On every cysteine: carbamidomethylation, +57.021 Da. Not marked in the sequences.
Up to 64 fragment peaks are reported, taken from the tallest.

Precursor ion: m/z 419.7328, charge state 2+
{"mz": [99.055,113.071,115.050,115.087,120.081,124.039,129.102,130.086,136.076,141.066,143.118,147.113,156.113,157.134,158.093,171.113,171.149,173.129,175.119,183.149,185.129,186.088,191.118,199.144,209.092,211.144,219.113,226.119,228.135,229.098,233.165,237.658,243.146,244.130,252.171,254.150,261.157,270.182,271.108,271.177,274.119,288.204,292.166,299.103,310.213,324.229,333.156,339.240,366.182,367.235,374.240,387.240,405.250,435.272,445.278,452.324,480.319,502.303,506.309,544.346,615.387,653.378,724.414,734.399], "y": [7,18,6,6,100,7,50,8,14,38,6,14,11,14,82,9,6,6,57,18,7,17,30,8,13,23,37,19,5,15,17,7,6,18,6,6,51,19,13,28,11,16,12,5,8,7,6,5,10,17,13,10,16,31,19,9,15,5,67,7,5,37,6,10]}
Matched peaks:
175.12	y1+ +R
288.20	y2+ +L
435.27	y3+ +F
506.31	y4+ +A
653.38	y5+ +F
724.41	y6+ +A
186.09	b2+ +NA
333.16	b3+ +F
271.18	y2-NH3+
158.09	a2+
366.18	int FAF
120.08	Imm-F
Plausible peptides: {"NAFAFLR": "99%"}
Modifications: none
Calculated monoisotopic mass: 837.4497 Da
Mass error: +1.6 ppm
Share of listed intensity explained: 39%
Neutral mass: 837.451 Da

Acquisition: Derived from Fusobacterium nucleatum subsp. nucleatum ATCC 23726. Experimental condition: strain: ATCC 23726; material: cells; genome: NZ_CP028109.1. Proteolysis was carried out with trypsin. MS instrument: Orbitrap Fusion | fragmentation: HCD.